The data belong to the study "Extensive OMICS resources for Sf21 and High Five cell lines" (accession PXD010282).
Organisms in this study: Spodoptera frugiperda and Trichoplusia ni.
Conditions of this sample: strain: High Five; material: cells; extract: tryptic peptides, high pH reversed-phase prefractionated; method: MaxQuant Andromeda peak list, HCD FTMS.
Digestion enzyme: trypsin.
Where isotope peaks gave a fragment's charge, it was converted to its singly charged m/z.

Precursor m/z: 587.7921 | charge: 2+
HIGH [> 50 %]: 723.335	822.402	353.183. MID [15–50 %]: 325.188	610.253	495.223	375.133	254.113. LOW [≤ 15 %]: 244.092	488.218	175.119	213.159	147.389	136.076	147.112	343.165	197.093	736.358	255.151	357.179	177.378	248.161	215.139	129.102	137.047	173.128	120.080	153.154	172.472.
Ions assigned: 129.10 is y1-H2O, 147.11 is y1, 197.09 is b2, 213.16 is VL internal, 248.16 is y2, 254.11 is b3, 325.19 is a4, 353.18 is b4, 495.22 is y4, 610.25 is y5, 723.34 is y6, 822.40 is y7
Rank 1: VN(-17.03)GVVLDSC(+57.02)TK [70%]; alternatively something else [30%]
Precursor neutral mass: 1173.570 Da